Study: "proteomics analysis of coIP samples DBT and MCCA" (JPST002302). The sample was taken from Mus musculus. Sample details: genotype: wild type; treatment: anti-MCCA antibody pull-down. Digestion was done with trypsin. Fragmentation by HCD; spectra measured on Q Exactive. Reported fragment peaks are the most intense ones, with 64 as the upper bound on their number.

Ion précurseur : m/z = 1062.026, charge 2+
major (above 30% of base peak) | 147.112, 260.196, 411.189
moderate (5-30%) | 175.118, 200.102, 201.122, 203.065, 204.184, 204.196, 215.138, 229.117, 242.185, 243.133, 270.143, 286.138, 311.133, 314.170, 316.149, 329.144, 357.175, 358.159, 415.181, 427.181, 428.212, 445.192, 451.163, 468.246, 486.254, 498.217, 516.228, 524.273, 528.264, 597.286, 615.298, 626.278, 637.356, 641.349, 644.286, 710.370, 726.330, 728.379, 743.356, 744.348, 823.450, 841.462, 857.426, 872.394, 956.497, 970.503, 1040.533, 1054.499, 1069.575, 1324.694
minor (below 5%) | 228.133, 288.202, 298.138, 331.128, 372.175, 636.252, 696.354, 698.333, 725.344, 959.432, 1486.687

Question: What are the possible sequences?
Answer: SDLEAQVESLREELLC[Trioxidation]LK (0.90)

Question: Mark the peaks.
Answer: y1 at 147.112, AQ internal at 200.102, SL internal at 201.122, b2 at 203.065, LE-CO internal at 215.138, QV internal at 228.133, DL internal at 229.117, y2-H2O at 242.185, LE internal at 243.133, y2 at 260.196, b3-H2O at 298.138, EAQ-H2O internal at 311.133, LEA internal at 314.170, b3 at 316.149, EAQ internal at 329.144, QVE internal at 357.175, DLE internal at 358.159, EEL internal at 372.175, y3 at 411.189, b4-H2O at 427.181, EAQV internal at 428.212, b4 at 445.192, b5-H2O at 498.217, b5 at 516.228, y4 at 524.273, b6-H2O at 626.278, y5 at 637.356, b6 at 644.286, b7-H2O at 725.344, b7-NH3 at 726.330, b7 at 743.356, b8 at 872.394, b9 at 959.432, b10-H2O at 1054.499, b13 at 1486.687

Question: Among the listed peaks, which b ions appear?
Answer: b2, b3, b4, b5, b6, b7, b8, b9 and b13.

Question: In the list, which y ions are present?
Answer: y1, y2, y3, y4 and y5.

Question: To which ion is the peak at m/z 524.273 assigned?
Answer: The ion observed at m/z 524.273 is y4. It represents the last 4 residues (LCLK), charge 1+.